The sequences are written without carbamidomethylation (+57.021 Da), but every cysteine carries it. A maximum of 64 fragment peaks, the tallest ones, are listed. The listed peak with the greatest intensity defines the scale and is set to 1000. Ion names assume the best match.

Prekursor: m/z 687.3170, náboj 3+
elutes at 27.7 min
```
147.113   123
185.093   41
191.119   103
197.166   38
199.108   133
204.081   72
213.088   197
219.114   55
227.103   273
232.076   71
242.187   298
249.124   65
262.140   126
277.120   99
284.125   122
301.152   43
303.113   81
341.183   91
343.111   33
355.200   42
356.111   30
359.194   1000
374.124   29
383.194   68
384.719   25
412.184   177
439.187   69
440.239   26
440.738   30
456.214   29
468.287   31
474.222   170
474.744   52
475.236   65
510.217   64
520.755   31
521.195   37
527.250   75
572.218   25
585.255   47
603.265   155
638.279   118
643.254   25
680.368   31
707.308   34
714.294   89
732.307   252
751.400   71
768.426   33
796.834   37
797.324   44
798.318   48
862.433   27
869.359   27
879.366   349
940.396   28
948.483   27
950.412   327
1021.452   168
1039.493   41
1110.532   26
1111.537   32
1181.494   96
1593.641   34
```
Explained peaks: 147.113 y1, 185.093 int PD-CO, 191.119 int AF-CO, 199.108 int PE-CO, 204.081 int CA-CO, 213.088 int PD, 219.114 int AF, 227.103 int PE, 232.076 int CA, 242.187 b2, 249.124 int FQ[Deamidated]-CO, 262.140 y2, 277.120 int FQ[Deamidated], 284.125 int PDA, 303.113 int CAA, 341.183 y3-H2O, 355.200 int KPE, 356.111 int Q[Deamidated]ED-H2O, 359.194 y3, 374.124 int Q[Deamidated]ED, 412.184 int PDAQ, 439.187 int PEPD, 440.239 b8 2+, 456.214 y4-H2O, 468.287 b4, 474.222 y4, 572.218 int PDAQC, 585.255 y5-H2O, 603.265 y5, 638.279 int PEPDAQ, 643.254 int PDAQCA, 680.368 b6, 714.294 y6-H2O, 732.307 y6, 751.400 b7, 796.834 y14 2+, 862.433 b8-NH3, 950.412 y8, 1021.452 y9, 1039.493 b9, 1110.532 b10, 1111.537 b10 isotope, 1181.494 y10
Hits:
- LKPEPDAQCAAFQ[Deamidated]EDPDK - 0.99
Modified residues: deamidation on Q13
Formula: C88H134N22O33S
Calculated mass: 2058.9204 Da
Error: +4.2 ppm
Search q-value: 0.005

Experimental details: Digestion protease: trypsin. The measurements were made on Q Exactive HF.